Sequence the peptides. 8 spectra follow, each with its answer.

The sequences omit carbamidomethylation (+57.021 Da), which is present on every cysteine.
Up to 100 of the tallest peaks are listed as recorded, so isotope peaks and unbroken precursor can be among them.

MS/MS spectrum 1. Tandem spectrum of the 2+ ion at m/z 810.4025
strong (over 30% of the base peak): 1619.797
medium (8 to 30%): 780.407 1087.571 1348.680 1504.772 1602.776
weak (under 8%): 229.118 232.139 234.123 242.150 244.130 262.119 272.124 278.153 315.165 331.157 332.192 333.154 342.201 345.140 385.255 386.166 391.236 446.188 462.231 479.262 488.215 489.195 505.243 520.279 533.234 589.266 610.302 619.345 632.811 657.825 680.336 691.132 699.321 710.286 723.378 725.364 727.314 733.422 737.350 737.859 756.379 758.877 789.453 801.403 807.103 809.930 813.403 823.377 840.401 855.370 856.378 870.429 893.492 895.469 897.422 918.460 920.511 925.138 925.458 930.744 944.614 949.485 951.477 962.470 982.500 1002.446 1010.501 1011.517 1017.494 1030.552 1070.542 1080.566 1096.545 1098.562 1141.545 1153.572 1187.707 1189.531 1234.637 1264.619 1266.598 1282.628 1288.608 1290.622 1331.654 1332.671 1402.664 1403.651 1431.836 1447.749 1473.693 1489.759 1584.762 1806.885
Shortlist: {"DGVNFGHLGLMFNAK": "99%"}
Annotated peaks:
234.123 → int NF-CO
244.130 → a3
262.119 → int NF
272.124 → b3
315.165 → y3-NH3
332.192 → y3
333.154 → int FNA
386.166 → b4
462.231 → y4-NH3
479.262 → y4
505.243 → a5
533.234 → b5
610.302 → y5
699.321 → a7
710.286 → b7-NH3
727.314 → b7
737.350 → b14²⁺
737.859 → b14²⁺+i
780.407 → y7
801.403 → parent-H2O²⁺
823.377 → b8-NH3
840.401 → b8
893.492 → y8
897.422 → b9
1010.501 → b10
1030.552 → y9
1070.542 → y10-NH3
1087.571 → y10
1141.545 → b11
1234.637 → y11
1288.608 → b12
1331.654 → y12-NH3
1348.680 → y12
1402.664 → b13
1447.749 → y13
1473.693 → b14
1504.772 → y14
1619.797 → parent

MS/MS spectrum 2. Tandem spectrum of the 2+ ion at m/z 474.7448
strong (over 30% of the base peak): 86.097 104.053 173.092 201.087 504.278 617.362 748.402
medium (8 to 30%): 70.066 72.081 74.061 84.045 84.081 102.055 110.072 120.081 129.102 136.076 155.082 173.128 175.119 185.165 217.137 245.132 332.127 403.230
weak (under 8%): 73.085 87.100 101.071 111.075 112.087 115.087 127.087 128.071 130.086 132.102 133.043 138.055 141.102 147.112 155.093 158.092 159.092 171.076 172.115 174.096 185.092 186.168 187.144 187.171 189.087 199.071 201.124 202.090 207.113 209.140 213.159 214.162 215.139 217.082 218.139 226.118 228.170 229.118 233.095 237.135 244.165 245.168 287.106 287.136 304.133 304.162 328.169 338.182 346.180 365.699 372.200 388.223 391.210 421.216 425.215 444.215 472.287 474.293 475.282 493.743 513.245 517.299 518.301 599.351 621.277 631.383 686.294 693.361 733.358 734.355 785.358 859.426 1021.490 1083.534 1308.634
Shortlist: {"AEMLTVER": "99%"}
Annotated peaks:
72.081 → V immonium
73.085 → V immonium+i
74.061 → T immonium
84.045 → E-H2O immonium
86.097 → L/I immonium
87.100 → L/I immonium+i
102.055 → E immonium
104.053 → M immonium
112.087 → R-NH3 immonium
158.092 → y1-NH3
173.092 → a2
173.128 → int TV-CO
174.096 → a2+i
175.119 → y1
187.144 → int LT-CO
201.087 → b2
201.124 → int TV
202.090 → b2+i
215.139 → int LT
217.137 → int ML-CO
218.139 → int ML-CO+i
229.118 → int VE
245.132 → int ML
287.136 → y2-NH3
304.133 → a3
304.162 → y2
328.169 → int MLT-H2O
332.127 → b3
346.180 → int MLT
365.699 → y6-H2O²⁺
403.230 → y3
504.278 → y4
599.351 → y5-H2O
617.362 → y5
748.402 → y6
859.426 → y7-H2O

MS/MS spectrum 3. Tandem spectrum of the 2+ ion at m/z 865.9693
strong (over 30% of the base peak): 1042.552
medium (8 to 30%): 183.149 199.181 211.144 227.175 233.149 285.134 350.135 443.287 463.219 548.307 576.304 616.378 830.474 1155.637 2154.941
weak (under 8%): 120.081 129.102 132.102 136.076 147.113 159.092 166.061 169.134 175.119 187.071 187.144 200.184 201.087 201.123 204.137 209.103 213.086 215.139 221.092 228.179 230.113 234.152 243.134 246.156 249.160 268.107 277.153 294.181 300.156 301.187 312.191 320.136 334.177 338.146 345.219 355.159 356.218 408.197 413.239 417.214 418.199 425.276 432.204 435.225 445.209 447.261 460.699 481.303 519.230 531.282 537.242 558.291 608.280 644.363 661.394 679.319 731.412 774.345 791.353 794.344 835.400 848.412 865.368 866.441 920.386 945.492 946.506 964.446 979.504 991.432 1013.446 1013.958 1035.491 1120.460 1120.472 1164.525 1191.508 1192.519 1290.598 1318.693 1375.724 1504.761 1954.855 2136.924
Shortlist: {"ILEGYIPDVDATVVAR": "99%"}
Annotated peaks:
136.076 → Y immonium
175.119 → y1
183.149 → int IP-CO
187.071 → int EG
199.181 → a2
200.184 → a2+i
201.123 → int TV
211.144 → int IP
213.086 → int PD
215.139 → int LE-CO
221.092 → int GY
227.175 → b2
228.179 → b2+i
243.134 → int LE
246.156 → y2
249.160 → int YI-CO
277.153 → int YI
300.156 → int LEG
334.177 → int GYI
350.135 → int EGY
356.218 → b3
413.239 → b4
463.219 → int LEGY
548.307 → a5
558.291 → b5-H2O
576.304 → b5
616.378 → y6
731.412 → y7
830.474 → y8
945.492 → y9
1042.552 → y10
1155.637 → y11
1318.693 → y12
1375.724 → y13
1504.761 → y14

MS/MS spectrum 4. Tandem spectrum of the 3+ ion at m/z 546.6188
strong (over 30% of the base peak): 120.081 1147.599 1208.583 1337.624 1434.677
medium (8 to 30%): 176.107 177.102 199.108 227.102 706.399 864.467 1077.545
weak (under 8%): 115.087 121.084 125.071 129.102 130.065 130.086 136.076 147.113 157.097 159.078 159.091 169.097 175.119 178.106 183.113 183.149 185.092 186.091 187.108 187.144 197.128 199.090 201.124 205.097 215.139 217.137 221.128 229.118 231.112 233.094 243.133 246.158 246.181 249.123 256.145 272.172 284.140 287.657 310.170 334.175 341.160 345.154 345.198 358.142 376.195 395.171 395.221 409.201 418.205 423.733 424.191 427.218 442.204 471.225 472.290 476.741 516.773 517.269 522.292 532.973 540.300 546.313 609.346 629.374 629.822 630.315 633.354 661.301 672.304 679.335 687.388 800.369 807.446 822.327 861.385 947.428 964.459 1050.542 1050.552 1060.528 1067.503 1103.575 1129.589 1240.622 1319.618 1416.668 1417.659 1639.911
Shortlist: {"FTIEPWGTPHSLPR": "99%"}
Annotated peaks:
120.081 → F immonium
121.084 → F immonium+i
159.091 → W immonium
175.119 → y1
221.128 → a2
231.112 → b2-H2O
249.123 → b2
272.172 → y2
341.160 → int PWG
345.154 → int WGT
395.221 → y7-H2O²⁺
423.733 → y8-H2O²⁺
472.290 → y4
516.773 → y9-H2O²⁺
517.269 → y9-NH3²⁺
609.346 → y5
629.822 → y11-H2O²⁺
630.315 → y11-NH3²⁺
706.399 → y6
807.446 → y7
864.467 → y8
1050.552 → y9
1129.589 → y10-H2O
1147.599 → y10

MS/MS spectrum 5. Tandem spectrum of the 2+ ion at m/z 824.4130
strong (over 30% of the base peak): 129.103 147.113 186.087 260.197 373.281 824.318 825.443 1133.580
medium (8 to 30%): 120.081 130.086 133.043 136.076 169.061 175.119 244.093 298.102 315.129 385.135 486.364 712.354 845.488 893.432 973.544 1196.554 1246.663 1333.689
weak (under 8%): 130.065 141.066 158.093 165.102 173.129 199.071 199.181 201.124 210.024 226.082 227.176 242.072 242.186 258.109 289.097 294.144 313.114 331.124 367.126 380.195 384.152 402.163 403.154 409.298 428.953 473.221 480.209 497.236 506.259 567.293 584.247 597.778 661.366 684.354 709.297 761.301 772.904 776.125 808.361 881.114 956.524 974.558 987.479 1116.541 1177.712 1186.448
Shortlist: {"ANESLCQNNMIILK": "99%"}
Annotated peaks:
129.103 → y1-H2O
130.086 → y1-NH3
133.043 → C(cam) immonium
147.113 → y1
158.093 → a2
169.061 → b2-NH3
173.129 → int SL-CO
186.087 → b2
199.181 → int II-CO
201.124 → int SL
226.082 → int NE-H2O
227.176 → int II
242.186 → y2-H2O
244.093 → int NE
260.197 → y2
289.097 → int CQ
298.102 → b3-NH3
313.114 → int NES-H2O
315.129 → b3
331.124 → int NES
373.281 → y3
384.152 → b4-H2O
385.135 → b4-NH3
402.163 → b4
486.364 → y4
497.236 → b5-H2O
567.293 → y9²⁺
845.488 → y7
956.524 → y8-NH3
973.544 → y8
1133.580 → y9
1246.663 → y10
1333.689 → y11

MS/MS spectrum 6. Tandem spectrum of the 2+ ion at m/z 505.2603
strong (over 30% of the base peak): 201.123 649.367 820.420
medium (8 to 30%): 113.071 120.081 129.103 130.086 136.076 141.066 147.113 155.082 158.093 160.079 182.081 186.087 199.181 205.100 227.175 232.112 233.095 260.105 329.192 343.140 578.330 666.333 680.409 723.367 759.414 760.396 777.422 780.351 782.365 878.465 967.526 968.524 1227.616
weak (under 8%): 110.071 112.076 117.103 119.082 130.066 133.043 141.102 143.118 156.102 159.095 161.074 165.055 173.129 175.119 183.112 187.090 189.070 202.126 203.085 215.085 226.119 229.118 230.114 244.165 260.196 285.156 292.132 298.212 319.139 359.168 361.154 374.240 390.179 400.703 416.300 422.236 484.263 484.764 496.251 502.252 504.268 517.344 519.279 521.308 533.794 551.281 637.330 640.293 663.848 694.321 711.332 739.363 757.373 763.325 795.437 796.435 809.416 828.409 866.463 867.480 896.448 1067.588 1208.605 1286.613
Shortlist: {"MTQAGFNIK": "99%"}
Annotated peaks:
120.081 → F immonium
129.103 → y1-H2O
130.086 → y1-NH3
147.113 → y1
205.100 → a2
215.085 → b2-H2O
233.095 → b2
260.196 → y2
319.139 → int GFN
343.140 → b3-H2O
361.154 → b3
374.240 → y3
390.179 → int AGFN
496.251 → parent-H2O²⁺
521.308 → y4
578.330 → y5
649.367 → y6
760.396 → y7-NH3
777.422 → y7
878.465 → y8

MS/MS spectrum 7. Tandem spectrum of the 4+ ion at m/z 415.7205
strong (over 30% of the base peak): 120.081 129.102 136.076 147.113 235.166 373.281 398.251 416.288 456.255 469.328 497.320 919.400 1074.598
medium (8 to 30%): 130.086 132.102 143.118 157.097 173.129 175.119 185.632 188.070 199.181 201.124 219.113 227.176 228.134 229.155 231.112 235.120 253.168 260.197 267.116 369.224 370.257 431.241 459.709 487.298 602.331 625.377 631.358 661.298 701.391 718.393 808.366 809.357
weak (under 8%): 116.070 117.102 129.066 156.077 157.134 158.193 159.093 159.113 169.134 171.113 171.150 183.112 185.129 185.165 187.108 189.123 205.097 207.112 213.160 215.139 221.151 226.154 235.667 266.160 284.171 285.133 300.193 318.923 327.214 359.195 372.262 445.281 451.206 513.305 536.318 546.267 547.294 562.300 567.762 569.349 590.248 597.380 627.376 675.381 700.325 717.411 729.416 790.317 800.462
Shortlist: {"IRGAVAGVQFDDFHK": "99%"}
Annotated peaks:
120.081 → F immonium
129.102 → y1-H2O
130.086 → y1-NH3
147.113 → y1
228.134 → int GAV
253.168 → b2-NH3
266.160 → y2-H2O
284.171 → y2
327.214 → b3
370.257 → a4
398.251 → b4
431.241 → y3
459.709 → y7-H2O²⁺
469.328 → a5
497.320 → b5
546.267 → y4
597.380 → a7
625.377 → b7
661.298 → y5
808.366 → y6
919.400 → y7-NH3

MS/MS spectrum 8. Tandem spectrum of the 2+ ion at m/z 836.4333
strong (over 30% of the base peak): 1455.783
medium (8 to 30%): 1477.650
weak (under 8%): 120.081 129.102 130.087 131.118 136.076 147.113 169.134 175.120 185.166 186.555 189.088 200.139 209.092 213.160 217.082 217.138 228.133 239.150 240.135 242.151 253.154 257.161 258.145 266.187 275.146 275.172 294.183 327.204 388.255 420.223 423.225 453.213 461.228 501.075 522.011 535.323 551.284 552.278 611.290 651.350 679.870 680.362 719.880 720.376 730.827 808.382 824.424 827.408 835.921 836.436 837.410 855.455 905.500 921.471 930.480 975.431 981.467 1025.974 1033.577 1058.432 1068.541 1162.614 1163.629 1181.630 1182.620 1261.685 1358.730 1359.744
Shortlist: {"DTPPVEQQELFIQK": "99%"}
Annotated peaks:
120.081 → F immonium
129.102 → y1-H2O
130.087 → y1-NH3
147.113 → y1
189.088 → a2
217.082 → b2
242.151 → int IQ
257.161 → y2-H2O
258.145 → y2-NH3
275.172 → y2
294.183 → int PPV
388.255 → y3
423.225 → int PPVE
535.323 → y4
551.284 → int PPVEQ
679.870 → y11²⁺
719.880 → y12-NH3²⁺
720.376 → y12-NH3²⁺+i
836.436 → parent²⁺
905.500 → y7
1033.577 → y8
1162.614 → y9
1261.685 → y10
1358.730 → y11
1359.744 → y11+i
1455.783 → y12

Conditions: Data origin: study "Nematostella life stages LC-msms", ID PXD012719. The sample was obtained from Nematostella vectensis. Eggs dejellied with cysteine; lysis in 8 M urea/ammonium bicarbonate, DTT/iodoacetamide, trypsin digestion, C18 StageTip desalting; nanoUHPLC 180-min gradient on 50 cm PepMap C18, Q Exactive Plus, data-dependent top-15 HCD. The digesting enzyme was trypsin. Fragment peaks have been charge-reduced to 1+ wherever their charge could be determined.